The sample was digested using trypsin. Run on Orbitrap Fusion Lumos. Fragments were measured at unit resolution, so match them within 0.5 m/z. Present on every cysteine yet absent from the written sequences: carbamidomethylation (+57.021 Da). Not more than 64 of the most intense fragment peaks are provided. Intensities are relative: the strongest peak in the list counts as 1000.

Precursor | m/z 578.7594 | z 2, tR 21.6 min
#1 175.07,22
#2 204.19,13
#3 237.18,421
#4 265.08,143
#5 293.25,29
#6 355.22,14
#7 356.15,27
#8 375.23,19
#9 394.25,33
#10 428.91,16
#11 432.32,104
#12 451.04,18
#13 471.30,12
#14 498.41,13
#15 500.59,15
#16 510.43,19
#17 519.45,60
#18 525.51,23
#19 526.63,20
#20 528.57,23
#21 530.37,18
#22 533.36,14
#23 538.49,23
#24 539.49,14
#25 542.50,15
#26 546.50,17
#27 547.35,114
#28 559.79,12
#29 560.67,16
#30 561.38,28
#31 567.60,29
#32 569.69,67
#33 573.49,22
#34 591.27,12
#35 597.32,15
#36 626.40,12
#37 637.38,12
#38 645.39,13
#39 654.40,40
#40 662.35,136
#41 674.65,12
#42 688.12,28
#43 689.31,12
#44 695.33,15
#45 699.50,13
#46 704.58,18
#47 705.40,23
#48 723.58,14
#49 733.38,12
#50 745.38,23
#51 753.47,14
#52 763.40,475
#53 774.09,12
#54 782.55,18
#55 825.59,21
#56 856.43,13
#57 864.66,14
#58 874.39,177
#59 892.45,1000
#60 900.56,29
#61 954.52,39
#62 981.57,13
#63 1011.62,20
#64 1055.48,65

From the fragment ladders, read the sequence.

The neutral mass is 1155.504 Da for the 2+ precursor at m/z 578.7594.

Starting from water plus a proton (19.018), the y series reads from the C-terminus:
y1 175.07: +156.05 = R
y? 432.32: +257.25 = possibly A + W, or C(+57.02) + P, or E + K/Q, or R + T (order not shown)
y? 547.35: +115.03 = D
y? 662.35: +115.00 = D
y? 763.40: +101.05 = T
y? 892.45: +129.05 = E
y? 1055.48: +163.03 = Y
Spacing between the final y ion and MH+: 101.03 = T

b ions in order from the N-terminus, measured from a proton (1.007):
b2 265.08: +264.07 = possibly T + Y (order not shown)
b3 394.25: +129.17 = E

Partial sequence: TYETDD[257.25]R.

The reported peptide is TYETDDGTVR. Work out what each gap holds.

GTV accounts for the 257.25 gap (calc. 257.138).
Whole peptide: calculated 1155.504 Da, measured 1155.504.

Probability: 0.99
Peaks accounted for: 175.07 = y1+ | 237.18 = a2+ | 265.08 = b2+ | 394.25 = b3+ | 432.32 = y4+ | 519.45 = y9-H2O++ | 547.35 = y5+ | 662.35 = y6+ | 745.38 = y7-H2O+ | 763.40 = y7+ | 874.39 = y8-H2O+ | 892.45 = y8+ | 954.52 = a9+ | 1055.48 = y9+